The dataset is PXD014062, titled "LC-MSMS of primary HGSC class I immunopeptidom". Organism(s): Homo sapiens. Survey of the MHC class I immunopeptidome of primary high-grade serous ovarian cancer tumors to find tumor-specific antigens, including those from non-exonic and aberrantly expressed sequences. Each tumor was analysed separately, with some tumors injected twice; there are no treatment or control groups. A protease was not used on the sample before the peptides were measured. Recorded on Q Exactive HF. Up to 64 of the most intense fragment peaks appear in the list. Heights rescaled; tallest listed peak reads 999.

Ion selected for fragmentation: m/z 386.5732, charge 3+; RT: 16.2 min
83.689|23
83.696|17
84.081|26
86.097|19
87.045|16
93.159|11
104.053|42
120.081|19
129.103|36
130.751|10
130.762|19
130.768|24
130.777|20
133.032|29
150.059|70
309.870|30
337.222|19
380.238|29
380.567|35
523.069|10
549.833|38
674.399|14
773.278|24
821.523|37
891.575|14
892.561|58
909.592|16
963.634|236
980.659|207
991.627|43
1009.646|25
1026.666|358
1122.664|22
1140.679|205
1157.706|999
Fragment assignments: immonium K-NH3 = 84.081; immonium L/I = 86.097; immonium M = 104.053; y(1) = 150.059; precursor-H2O 3+ = 380.567; b(6)-NH3 = 821.523; b(7)-H2O = 891.575; b(7)-NH3 = 892.561; b(7) = 909.592; b(8)-NH3 = 991.627; precursor = 1157.706
Top candidate: RRQLRKAVM
Estimated confidence: highly likely, 90%
Molecular formula: C48H92N20O11S; Explained intensity: 49%; Bond coverage: 2 of 8; Residues the ladder does not order: R1-A7